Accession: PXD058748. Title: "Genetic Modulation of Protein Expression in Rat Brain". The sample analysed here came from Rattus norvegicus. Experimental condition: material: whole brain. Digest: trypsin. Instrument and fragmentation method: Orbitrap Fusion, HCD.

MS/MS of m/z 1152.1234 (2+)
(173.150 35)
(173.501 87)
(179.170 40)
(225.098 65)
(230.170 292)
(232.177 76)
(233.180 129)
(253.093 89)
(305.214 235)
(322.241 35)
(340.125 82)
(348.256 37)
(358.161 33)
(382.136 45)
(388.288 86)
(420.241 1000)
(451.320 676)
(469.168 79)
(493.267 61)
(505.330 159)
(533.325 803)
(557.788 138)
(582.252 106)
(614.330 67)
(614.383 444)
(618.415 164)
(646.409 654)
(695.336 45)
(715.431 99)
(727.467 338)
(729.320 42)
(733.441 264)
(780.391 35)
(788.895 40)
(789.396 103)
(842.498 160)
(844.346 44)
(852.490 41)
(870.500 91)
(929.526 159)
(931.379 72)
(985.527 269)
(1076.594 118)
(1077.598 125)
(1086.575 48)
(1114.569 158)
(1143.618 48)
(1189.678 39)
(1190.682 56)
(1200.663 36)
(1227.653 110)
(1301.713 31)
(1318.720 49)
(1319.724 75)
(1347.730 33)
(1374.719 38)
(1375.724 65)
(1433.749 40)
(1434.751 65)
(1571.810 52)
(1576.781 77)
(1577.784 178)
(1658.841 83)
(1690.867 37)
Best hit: (+304.21)-DLISHDELFSDIYK(+304.21)
P(correct): 99%
Mods: a TMTpro tag on the N-terminus and a TMTpro tag on K14 | Chemical formula: C93[13C]14H165N19[15N]4O32 | Monoisotopic mass: 2302.2342 Da | Bond coverage: 13 of 13 | Measured neutral mass: 2302.232 Da | Order not shown by the fragments: none
Assignments:
(173.150 35) unknown
(173.501 87) unknown
(179.170 40) unknown
(225.098 65) SH internal
(230.170 292) unknown
(232.177 76) unknown
(233.180 129) unknown
(253.093 89) HD internal
(305.214 235) cleaved tag
(322.241 35) unknown
(340.125 82) SHD internal
(348.256 37) unknown
(358.161 33) DEL internal
(382.136 45) HDE internal
(388.288 86) unknown
(420.241 1000) b1
(451.320 676) y1
(469.168 79) SHDE internal
(493.267 61) unknown
(505.330 159) a2
(533.325 803) b2
(557.788 138) b7++
(582.252 106) unknown
(614.330 67) b8++
(614.383 444) y2
(618.415 164) a3
(646.409 654) b3
(695.336 45) unknown
(715.431 99) b4-H2O
(727.467 338) y3
(729.320 42) unknown
(733.441 264) b4
(780.391 35) unknown
(788.895 40) b11++
(789.396 103) unknown
(842.498 160) y4
(844.346 44) unknown
(852.490 41) b5-H2O
(870.500 91) b5
(929.526 159) y5
(931.379 72) unknown
(985.527 269) b6
(1076.594 118) y6
(1077.598 125) y6 13C
(1086.575 48) a7
(1114.569 158) b7
(1143.618 48) precursor-NH3++
(1189.678 39) y7
(1190.682 56) y7 13C
(1200.663 36) unknown
(1227.653 110) b8
(1301.713 31) unknown
(1318.720 49) y8
(1319.724 75) y8 13C
(1347.730 33) unknown
(1374.719 38) b9
(1375.724 65) unknown
(1433.749 40) y9
(1434.751 65) y9 13C
(1571.810 52) unknown
(1576.781 77) b11
(1577.784 178) unknown
(1658.841 83) unknown
(1690.867 37) unknown